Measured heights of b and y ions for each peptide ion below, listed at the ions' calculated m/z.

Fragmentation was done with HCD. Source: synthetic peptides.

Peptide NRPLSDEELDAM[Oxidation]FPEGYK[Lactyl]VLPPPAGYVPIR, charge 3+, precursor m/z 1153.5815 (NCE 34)
175.119 <5.4> <y1>
271.151 <3.3> <b2>
288.203 <1.4> <y2>
385.256 <5.4> <y3>
436.753 <2.8> <y8++>
481.288 <1.6> <b4>
485.279 <12.7> <y9++>
533.806 <10.3> <y10++>
585.275 <1.9> <b10++>
620.794 <2.4> <b11++>
647.388 <1.8> <y5>
683.347 <5.9> <b6>
694.312 <1.7> <b12++>
704.409 <3.4> <y6>
775.446 <1.6> <y7>
812.390 <2.0> <b7>
872.499 <9.5> <y8>
941.432 <4.7> <b8>
969.552 <11.8> <y9>
1054.516 <3.1> <b9>
1066.604 <100.0> <y10>
1169.543 <10.8> <b10>
1179.688 <22.8> <y11>
1240.580 <4.3> <b11>
1278.757 <9.8> <y12>
1387.616 <5.8> <b12>
1478.873 <3.1> <y13>
1534.684 <9.6> <b13>
1760.780 <1.6> <b15>
1925.053 <1.6> <y17>

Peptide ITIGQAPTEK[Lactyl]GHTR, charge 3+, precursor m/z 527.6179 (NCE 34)
175.119 <8.8> <y1>
215.139 <26.6> <b2>
276.167 <6.9> <y2>
335.685 <1.5> <y5++>
385.245 <1.2> <b4>
413.226 <4.2> <y3>
450.730 <2.8> <y7++>
470.247 <20.2> <y4>
499.257 <60.4> <y8++>
534.775 <24.7> <y9++>
584.340 <0.6> <b6>
598.805 <1.3> <y10++>
627.315 <15.1> <y11++>
670.363 <15.6> <y5>
683.857 <4.5> <y12++>
734.381 <2.1> <y13++>
799.406 <13.0> <y6>
900.453 <17.4> <y7>
997.506 <100.0> <y8>
1068.543 <27.5> <y9>
1196.602 <1.1> <y10>
1253.623 <8.8> <y11>

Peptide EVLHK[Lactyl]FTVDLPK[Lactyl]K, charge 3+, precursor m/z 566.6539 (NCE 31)
147.113 <7.9> <y1>
222.644 <4.7> <y3++>
229.118 <7.8> <b2>
240.134 <0.2> <b4++>
279.186 <4.0> <y4++>
342.202 <0.3> <b3>
347.229 <11.5> <y2>
386.234 <2.9> <y6++>
413.727 <2.3> <b6++>
436.758 <1.0> <y7++>
444.282 <100.0> <y3>
464.250 <2.5> <b7++>
479.261 <5.0> <b4>
557.366 <24.5> <y4>
571.298 <0.2> <b9++>
610.350 <1.2> <y9++>
672.393 <37.0> <y5>
678.880 <1.5> <y10++>
679.377 <10.8> <b5>
735.422 <2.4> <y11++>
771.461 <12.5> <y6>
784.956 <0.1> <y12++>
826.446 <6.4> <b6>
872.509 <8.0> <y7>
927.493 <6.4> <b7>
1019.577 <1.2> <y8>
1026.562 <0.5> <b8>
1141.589 <3.2> <b9>
1219.693 <0.3> <y9>
1254.673 <1.0> <b10>

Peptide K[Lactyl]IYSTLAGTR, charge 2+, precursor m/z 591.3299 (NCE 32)
175.119 <20.6> <y1>
276.167 <1.2> <y2>
314.207 <24.4> <b2>
333.188 <6.3> <y3>
404.225 <8.8> <y4>
477.271 <6.0> <b3>
491.272 <0.2> <y9++>
517.309 <6.0> <y5>
564.303 <0.8> <b4>
618.357 <12.0> <y6>
665.350 <0.2> <b5>
705.389 <26.9> <y7>
778.435 <0.2> <b6>
868.452 <100.0> <y8>
981.536 <9.4> <y9>

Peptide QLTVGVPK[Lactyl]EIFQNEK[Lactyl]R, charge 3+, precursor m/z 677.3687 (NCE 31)
175.119 <100.0> <y1>
242.150 <31.2> <b2>
343.198 <16.9> <b3>
373.693 <11.6> <y5++>
375.235 <17.3> <y2>
447.227 <6.0> <y6++>
499.287 <13.9> <b5>
504.278 <18.8> <y3>
569.329 <1.5> <b10++>
598.356 <33.9> <b6>
618.321 <44.4> <y4>
668.349 <7.7> <y9++>
716.875 <42.6> <y10++>
746.379 <91.7> <y5>
893.448 <95.3> <y6>
1006.532 <50.4> <y7>
1024.567 <7.7> <b9>
1135.574 <57.5> <y8>
1137.651 <8.7> <b10>
1335.690 <3.7> <y9>
1432.743 <6.3> <y10>

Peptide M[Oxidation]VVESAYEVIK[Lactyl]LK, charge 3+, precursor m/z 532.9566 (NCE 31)
147.113 <64.8> <y1>
247.111 <57.5> <b2>
260.197 <33.5> <y2>
336.736 <16.1> <y5++>
346.180 <68.7> <b3>
460.313 <58.6> <y3>
475.222 <25.3> <b4>
562.254 <11.0> <b5>
573.397 <100.0> <y4>
626.345 <2.1> <y10++>
633.291 <50.1> <b6>
672.465 <60.5> <y5>
675.879 <1.6> <y11++>
725.414 <11.8> <y12++>
796.355 <26.0> <b7>
801.508 <39.6> <y6>
925.397 <1.4> <b8>
964.571 <16.7> <y7>

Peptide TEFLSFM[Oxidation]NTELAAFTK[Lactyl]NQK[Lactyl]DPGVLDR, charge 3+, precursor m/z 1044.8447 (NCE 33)
175.119 <27.3> <y1>
231.098 <20.8> <b2>
290.146 <8.0> <y2>
378.166 <12.1> <b3>
386.203 <4.8> <y7++>
403.230 <18.9> <y3>
502.298 <3.9> <y4>
559.320 <2.9> <y5>
656.373 <100.0> <y6>
771.400 <11.7> <y7>
971.516 <9.6> <y8>
1099.574 <5.4> <y9>
1213.617 <13.8> <y10>
1413.733 <3.8> <y11>